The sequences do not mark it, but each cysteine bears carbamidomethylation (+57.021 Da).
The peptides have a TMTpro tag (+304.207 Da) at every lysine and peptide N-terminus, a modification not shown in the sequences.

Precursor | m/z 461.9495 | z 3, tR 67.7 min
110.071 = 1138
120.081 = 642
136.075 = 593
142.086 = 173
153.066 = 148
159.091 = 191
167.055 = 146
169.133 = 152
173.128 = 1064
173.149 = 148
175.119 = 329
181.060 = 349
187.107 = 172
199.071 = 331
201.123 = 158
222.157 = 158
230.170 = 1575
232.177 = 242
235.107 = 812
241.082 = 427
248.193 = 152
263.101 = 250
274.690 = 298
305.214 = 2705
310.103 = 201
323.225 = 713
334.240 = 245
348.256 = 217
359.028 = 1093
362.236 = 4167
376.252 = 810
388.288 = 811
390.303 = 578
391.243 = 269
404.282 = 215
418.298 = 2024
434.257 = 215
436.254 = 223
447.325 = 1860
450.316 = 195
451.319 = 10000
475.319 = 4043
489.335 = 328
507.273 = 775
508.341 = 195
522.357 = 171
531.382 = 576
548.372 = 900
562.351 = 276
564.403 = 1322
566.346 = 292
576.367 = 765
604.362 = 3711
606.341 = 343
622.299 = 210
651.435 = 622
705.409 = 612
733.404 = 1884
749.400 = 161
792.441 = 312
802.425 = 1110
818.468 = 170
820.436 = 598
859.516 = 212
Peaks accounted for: 451.319 y1, 564.403 y2, 651.435 y3, 362.236 b1, 475.319 b2, 604.362 b3, 733.404 b4, 820.436 b5, 802.425 b5-H2O, 334.240 a1, 447.325 a2, 576.367 a3, 705.409 a4, 792.441 a5, 173.128 int SL-CO, 201.123 int SL, 305.214 tag ion
Top candidate: GIEESLK [0.98]
Calculated monoisotopic mass: 1382.8266 Da
Precursor mass error: +0.0 ppm
Share of listed intensity explained: 63%
Precursor neutral mass: 1382.827 Da
Order not fixed by the main ion series: none

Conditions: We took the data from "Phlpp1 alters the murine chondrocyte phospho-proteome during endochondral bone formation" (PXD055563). Taxon: Mus musculus. The sample: material: chondrocytes; extract: total protein (unenriched); fraction: 12. Protease: trypsin. The peptides were measured on Orbitrap Fusion Lumos.